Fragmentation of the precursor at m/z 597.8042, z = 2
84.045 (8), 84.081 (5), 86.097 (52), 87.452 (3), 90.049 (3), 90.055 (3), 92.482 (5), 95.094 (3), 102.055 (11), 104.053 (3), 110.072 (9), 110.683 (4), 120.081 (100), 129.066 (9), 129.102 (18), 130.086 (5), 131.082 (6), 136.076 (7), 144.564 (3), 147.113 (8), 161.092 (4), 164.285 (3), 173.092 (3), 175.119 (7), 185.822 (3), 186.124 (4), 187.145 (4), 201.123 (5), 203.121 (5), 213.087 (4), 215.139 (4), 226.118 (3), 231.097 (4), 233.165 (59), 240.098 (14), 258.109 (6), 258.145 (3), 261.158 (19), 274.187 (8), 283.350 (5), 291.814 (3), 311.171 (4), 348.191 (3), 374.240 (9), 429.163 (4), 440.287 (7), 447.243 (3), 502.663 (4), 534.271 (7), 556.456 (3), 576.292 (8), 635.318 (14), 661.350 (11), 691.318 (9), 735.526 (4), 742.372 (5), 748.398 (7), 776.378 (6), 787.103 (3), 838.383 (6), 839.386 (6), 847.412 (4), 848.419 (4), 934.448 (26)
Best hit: FLSADGTELNK
Confidence: 99%
Chemical formula: C52H83N13O19 | Theoretical neutral mass: 1193.5928 Da | Intensity explained: 61% | Backbone bonds with an ion: 7 of 10 | Source protein: Cytochrome P450 1A1 (cyp1a1, P79716) | Location: 438-448 | Protein's organism: Dicentrarchus labrax | Precursor neutral mass: 1193.594 Da | Stretches of unproven order: F1-L2, G6-E8
Peak annotations: 147.11 y1, 374.24 y3, 661.35 y6, 776.38 y7, 847.41 y8, 261.16 b2, 348.19 b3, 934.45 b9, 129.10 y1-H2O, 130.09 y1-NH3, 233.17 a2, 201.12 int(LS), 213.09 int(TE-H2O), 231.10 int(TE), 84.05 E-H2O immonium, 84.08 K-NH3 immonium, 86.10 L/I immonium, 102.06 E immonium, 120.08 F immonium, 848.42 y8 iso1

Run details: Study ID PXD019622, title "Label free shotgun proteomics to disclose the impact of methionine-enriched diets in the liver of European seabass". Species of origin: Dicentrarchus labrax. Conditions of this sample: material: liver; time: 85 days of feeding. The sample was digested using trypsin. What were the spectra measured on? Q Exactive.